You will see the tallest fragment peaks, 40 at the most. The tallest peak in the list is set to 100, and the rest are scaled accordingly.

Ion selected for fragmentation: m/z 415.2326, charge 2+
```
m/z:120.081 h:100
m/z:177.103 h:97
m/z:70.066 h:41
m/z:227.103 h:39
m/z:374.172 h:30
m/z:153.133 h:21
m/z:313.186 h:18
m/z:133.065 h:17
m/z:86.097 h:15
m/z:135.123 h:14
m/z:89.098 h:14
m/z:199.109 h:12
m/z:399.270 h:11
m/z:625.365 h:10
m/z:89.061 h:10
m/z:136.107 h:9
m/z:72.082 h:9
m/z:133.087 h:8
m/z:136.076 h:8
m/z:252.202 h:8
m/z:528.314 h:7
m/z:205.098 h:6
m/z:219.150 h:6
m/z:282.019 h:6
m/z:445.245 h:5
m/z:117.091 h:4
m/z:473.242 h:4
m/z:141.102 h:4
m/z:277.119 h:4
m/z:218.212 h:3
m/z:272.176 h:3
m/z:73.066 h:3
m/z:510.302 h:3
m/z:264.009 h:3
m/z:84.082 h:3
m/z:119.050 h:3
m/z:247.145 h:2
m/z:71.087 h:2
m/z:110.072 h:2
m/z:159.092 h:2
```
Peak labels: {"153.133": "y1 +K(+6)", "252.202": "y2 +V", "399.270": "y3 +F", "528.314": "y4 +E", "625.365": "y5 +P", "313.186": "y5(2+)", "205.098": "b2 +GF", "135.123": "y1-18", "136.107": "y1-17", "510.302": "y4-18", "177.103": "a2", "199.109": "internal-PE-28", "219.150": "internal-FV-28", "227.103": "internal-PE", "247.145": "internal-FV", "277.119": "internal-EF", "374.172": "internal-FPE", "473.242": "internal-PEFV", "70.066": "immonium P", "72.082": "immonium V", "120.081": "immonium F"}
Candidate: GFPEFVK(+6), 99%
Molecular formula: C35[13C]6H58N8O10
Theoretical neutral mass: 828.4477 Da
Precursor mass error: +3.5 ppm
Cleavages seen: 5 of 6
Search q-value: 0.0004
Protein's organism: Mus musculus
Measured neutral mass: 828.451 Da
Stretches of unproven order: G1-F2

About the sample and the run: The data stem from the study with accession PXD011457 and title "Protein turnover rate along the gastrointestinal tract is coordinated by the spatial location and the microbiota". Species: Mus musculus. The peptides result from digestion with trypsin. Fragmentation = HCD.